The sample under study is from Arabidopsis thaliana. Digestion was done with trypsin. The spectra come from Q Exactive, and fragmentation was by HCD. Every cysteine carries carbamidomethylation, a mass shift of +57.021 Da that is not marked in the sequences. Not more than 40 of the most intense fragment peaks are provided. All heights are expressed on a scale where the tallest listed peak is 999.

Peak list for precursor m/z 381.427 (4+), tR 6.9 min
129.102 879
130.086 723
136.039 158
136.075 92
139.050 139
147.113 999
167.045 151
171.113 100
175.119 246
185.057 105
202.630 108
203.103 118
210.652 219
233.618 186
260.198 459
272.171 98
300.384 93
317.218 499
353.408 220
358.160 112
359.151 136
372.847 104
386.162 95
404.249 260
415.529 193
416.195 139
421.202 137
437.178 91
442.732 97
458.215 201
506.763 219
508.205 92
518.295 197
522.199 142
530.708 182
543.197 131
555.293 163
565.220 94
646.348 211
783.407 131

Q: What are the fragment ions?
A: 129.102 y1-H2O; 130.086 y1-NH3; 147.113 y1; 171.113 int. GL; 202.630 y4++; 260.198 y2; 317.218 y3; 404.249 y4; 442.732 y9++; 518.295 y5; 646.348 y7; 783.407 y8

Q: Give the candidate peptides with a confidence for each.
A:
* NEEEHTHGANSGLK | 99%

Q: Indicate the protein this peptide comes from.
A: L-ascorbate peroxidase 3 (APX3, Q42564), residues 60 to 73; it is shared, with other genes numbering 1.